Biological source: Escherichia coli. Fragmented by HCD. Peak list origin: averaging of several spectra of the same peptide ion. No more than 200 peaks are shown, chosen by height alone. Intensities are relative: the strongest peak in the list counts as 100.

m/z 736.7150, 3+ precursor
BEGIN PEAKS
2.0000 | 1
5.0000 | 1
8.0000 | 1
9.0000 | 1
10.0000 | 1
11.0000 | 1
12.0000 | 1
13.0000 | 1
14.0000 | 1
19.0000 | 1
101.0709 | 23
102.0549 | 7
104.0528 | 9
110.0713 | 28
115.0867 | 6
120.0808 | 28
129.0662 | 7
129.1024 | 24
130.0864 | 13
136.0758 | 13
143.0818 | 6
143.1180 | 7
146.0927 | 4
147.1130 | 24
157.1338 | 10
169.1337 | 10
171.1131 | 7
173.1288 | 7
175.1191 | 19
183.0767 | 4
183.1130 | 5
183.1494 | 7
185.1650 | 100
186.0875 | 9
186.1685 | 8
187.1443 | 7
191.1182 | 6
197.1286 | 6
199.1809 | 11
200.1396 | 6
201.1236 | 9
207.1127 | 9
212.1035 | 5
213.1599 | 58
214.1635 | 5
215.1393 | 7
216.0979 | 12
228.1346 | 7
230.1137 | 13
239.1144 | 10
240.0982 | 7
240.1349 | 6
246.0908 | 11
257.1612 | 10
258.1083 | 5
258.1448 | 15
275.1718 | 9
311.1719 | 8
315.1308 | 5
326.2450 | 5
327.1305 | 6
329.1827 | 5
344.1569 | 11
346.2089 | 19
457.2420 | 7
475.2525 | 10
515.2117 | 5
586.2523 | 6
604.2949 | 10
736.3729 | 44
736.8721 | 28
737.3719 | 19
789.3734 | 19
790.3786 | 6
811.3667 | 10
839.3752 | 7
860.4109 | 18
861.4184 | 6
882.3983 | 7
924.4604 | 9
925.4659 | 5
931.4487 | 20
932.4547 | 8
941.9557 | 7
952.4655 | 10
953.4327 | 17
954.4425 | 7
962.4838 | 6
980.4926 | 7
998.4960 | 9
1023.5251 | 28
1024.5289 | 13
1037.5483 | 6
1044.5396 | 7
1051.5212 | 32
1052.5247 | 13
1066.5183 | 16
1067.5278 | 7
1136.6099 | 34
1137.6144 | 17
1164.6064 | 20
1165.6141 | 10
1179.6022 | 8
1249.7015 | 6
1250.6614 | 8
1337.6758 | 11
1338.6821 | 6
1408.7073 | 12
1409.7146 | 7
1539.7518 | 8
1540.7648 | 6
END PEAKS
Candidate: VILSQQMASAIIAAGQEEAQK and a sodium ion in place of a proton (+21.982 Da), position not fixed by the fragments
Confidence: very high, 99%
Organism: Escherichia coli
Peak identities: 185.1650 [a2+]; 213.1599 [b2+]; 129.1024 [y1-H2O+]; 147.1130 [y1+]; 101.0709 [Q immonium]; 346.2089 [y3+]; 953.4327 [y9+]; 1066.5183 [y10+]; 258.1448 [y2-NH3+]; 230.1137 [ASA internal]; 130.0864 [y1-NH3+]; 1408.7073 [y14+]; 1337.6758 [y13+]; 344.1569 [SQQ internal]; 475.2525 [y4+]; 257.1612 [y2-H2O+]; 811.3667 [y7+]; 275.1718 [y2+]; 104.0528 [M immonium]; 998.4960 [y19++]; 1179.6022 [y11+]; 186.1685 [a2+ M+1]; 1539.7518 [y15+]; 882.3983 [y8+]; 1409.7146 [y14+ M+1]; 1067.5278 [y10+ M+1]; 941.9557 [y18++]; 954.4425 [y9+ M+1]; 457.2420 [y4-H2O+]; 102.0549 [E immonium]; 1338.6821 [y13+ M+1]; 1540.7648 [y15+ M+1]; 212.1035 [ASA-H2O internal]; 214.1635 [b2+ M+1]; 326.2450 [b3+]; 329.1827 [y3-NH3+]